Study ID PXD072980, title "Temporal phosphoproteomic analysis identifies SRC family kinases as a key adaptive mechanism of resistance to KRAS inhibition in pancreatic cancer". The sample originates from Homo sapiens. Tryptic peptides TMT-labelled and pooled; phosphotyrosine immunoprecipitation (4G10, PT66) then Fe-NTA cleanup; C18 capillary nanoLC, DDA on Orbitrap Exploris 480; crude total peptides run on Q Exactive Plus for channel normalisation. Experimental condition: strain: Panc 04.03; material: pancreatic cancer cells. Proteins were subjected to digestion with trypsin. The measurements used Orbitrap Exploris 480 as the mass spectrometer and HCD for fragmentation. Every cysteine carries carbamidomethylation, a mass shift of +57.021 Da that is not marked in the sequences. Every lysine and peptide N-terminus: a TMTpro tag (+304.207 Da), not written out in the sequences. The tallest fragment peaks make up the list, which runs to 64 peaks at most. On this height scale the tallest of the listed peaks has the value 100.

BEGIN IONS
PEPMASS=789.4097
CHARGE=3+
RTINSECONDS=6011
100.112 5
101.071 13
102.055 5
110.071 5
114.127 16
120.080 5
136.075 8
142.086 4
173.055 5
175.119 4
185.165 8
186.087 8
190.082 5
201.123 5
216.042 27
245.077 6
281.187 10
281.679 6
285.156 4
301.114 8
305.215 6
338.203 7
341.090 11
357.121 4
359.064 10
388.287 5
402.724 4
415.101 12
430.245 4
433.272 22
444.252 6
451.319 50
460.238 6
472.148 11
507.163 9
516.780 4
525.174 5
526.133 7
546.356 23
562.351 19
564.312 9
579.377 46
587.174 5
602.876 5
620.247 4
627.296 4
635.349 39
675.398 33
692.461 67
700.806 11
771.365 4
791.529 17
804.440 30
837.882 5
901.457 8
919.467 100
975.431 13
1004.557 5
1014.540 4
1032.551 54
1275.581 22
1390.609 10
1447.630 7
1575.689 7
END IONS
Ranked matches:
* QLEEDLY[+79.9663]DGQVLQK (99%)
Modified residues: phosphorylation on Y7; Calculated mass: 2365.2064 Da; Error: +0.4 ppm; Matched intensity: 73%; Backbone bonds with an ion: 13 of 13; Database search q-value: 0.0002; Source protein: Beta-parvin (PARVB, Q9HBI1); Residues: 110-123; Organism: Homo sapiens; Neutral mass: 2365.207 Da
Labelled peaks: 101.071 (imm Q); 102.055 (imm E); 136.075 (imm Y); 173.055 (int. DG); 186.087 (int. GQ); 216.042 (imm Y(ph)); 245.077 (int. ED); 281.679 (y2-NH3 2+); 285.156 (int. GQV); 301.114 (int. DGQ); 305.215 (tag ion); 357.121 (int. LY[+79.9663]); 359.064 (int. Y[+79.9663]D); 433.272 (b1); 451.319 (y1); 472.148 (int. DLY[+79.9663]); 546.356 (b2); 562.351 (y2-NH3); 579.377 (y2); 587.174 (int. DLY[+79.9663]D); 675.398 (b3); 692.461 (y3); 791.529 (y4); 804.440 (b4); 901.457 (b5-H2O); 919.467 (b5); 1004.557 (a6); 1014.540 (b6-H2O); 1032.551 (b6); 1275.581 (b7); 1390.609 (b8); 1447.630 (b9); 1575.689 (b10)